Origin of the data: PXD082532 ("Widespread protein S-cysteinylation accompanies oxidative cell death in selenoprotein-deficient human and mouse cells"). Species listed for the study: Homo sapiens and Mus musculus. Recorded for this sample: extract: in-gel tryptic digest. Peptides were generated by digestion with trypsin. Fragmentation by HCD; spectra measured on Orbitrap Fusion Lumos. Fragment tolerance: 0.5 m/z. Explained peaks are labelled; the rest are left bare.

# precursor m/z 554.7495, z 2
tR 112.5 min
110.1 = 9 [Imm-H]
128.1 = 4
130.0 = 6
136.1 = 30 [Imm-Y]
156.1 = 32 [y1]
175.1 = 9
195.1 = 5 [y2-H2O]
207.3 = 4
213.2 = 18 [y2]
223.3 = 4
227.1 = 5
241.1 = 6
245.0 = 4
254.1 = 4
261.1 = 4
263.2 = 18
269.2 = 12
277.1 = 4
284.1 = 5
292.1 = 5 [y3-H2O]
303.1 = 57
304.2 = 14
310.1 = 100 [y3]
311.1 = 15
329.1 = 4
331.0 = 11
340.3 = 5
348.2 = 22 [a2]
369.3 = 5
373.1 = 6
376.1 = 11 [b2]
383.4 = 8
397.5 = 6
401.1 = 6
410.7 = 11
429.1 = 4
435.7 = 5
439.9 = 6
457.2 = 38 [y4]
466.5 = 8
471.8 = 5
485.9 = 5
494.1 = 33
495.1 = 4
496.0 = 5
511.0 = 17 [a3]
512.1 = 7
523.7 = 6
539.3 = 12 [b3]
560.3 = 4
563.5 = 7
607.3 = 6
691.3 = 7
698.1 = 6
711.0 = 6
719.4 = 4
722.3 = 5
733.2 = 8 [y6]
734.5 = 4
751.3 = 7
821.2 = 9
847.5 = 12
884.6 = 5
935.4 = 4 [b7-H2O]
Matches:
  C[+125.0477]FYLFPGH	0.98
Calculated monoisotopic mass: 1107.4848 Da | Matched intensity: 43% | Protein match: Caspase-1 (CASP1, P29466) | Location: 397-404 | Observed mass: 1107.484 Da